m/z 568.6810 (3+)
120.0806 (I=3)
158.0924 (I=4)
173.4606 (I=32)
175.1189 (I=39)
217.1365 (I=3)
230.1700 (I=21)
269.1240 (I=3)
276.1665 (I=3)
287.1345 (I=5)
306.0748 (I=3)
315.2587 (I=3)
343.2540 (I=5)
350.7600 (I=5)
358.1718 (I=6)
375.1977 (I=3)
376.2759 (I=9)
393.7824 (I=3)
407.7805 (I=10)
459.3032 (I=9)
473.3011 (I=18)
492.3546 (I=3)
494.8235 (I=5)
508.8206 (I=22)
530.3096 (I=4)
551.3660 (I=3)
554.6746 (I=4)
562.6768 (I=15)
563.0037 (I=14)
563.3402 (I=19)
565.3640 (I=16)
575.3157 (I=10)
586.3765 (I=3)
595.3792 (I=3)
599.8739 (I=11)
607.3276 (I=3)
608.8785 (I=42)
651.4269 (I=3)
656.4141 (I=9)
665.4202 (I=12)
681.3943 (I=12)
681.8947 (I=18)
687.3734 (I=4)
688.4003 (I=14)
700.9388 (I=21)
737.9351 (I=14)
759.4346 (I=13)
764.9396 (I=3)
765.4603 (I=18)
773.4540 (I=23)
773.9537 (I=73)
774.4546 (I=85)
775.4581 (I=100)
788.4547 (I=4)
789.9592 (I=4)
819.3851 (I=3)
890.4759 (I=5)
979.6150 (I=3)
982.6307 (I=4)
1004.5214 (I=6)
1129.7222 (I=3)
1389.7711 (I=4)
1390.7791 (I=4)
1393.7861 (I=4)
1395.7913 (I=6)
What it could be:
1) (tmt)-LK(tmt)NMALSIAER (99%)
Modifications: a TMT 6/10/11-plex tag on the N-terminus and a TMT 6/10/11-plex tag on K2; Chemical formula: C69[13C]8H136N18[15N]2O20S; Calculated mass: 1703.0170 Da; Mass error: +2.5 ppm; Explained intensity: 48%; Taxon: Homo sapiens; Neutral mass: 1703.021 Da; Stretches of unproven order: none
Peak identities:
120.0806 (I=3) "?"
158.0924 (I=4) "y(1)-NH3+"
173.4606 (I=32) "?"
175.1189 (I=39) "y(1)+"
217.1365 (I=3) "?"
230.1700 (I=21) "whole tag"
269.1240 (I=3) "?"
276.1665 (I=3) "?"
287.1345 (I=5) "y(2)-NH3+"
306.0748 (I=3) "?"
315.2587 (I=3) "a(1)+"
343.2540 (I=5) "b(1)+"
350.7600 (I=5) "b(2)++"
358.1718 (I=6) "y(3)-NH3+"
375.1977 (I=3) "y(3)+"
376.2759 (I=9) "?"
393.7824 (I=3) "?"
407.7805 (I=10) "b(3)++"
459.3032 (I=9) "?"
473.3011 (I=18) "b(4)++"
492.3546 (I=3) "?"
494.8235 (I=5) "?"
508.8206 (I=22) "b(5)++"
530.3096 (I=4) "?"
551.3660 (I=3) "?"
554.6746 (I=4) "?"
562.6768 (I=15) "p-H2O+++"
563.0037 (I=14) "p-NH3+++"
563.3402 (I=19) "p-NH3+++ M+1"
565.3640 (I=16) "b(6)++"
575.3157 (I=10) "y(5)+"
586.3765 (I=3) "?"
595.3792 (I=3) "?"
599.8739 (I=11) "b(7)-H2O++"
607.3276 (I=3) "?"
608.8785 (I=42) "b(7)++"
651.4269 (I=3) "?"
656.4141 (I=9) "b(8)-H2O++"
665.4202 (I=12) "b(8)++"
681.3943 (I=12) "y(10)++"
681.8947 (I=18) "y(10)++ M+1"
687.3734 (I=4) "?"
688.4003 (I=14) "y(6)+"
700.9388 (I=21) "b(9)++"
737.9351 (I=14) "?"
759.4346 (I=13) "y(7)+"
764.9396 (I=3) "?"
765.4603 (I=18) "b(10)++"
773.4540 (I=23) "?"
773.9537 (I=73) "?"
774.4546 (I=85) "?"
775.4581 (I=100) "?"
788.4547 (I=4) "?"
789.9592 (I=4) "?"
819.3851 (I=3) "?"
890.4759 (I=5) "y(8)+"
979.6150 (I=3) "?"
982.6307 (I=4) "?"
1004.5214 (I=6) "y(9)+"
1129.7222 (I=3) "b(6)+"
1389.7711 (I=4) "?"
1390.7791 (I=4) "?"
1393.7861 (I=4) "?"
1395.7913 (I=6) "?"

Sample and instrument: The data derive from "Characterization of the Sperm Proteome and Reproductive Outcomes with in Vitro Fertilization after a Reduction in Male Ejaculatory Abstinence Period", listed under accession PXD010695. Derived from Homo sapiens. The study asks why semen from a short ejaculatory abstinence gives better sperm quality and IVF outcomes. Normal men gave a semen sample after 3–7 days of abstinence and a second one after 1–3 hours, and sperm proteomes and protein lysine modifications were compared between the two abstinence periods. The sample: material: sperm from semen; clinical group: normal. Proteins were digested with trypsin. Spectra were recorded on Orbitrap Fusion using HCD fragmentation.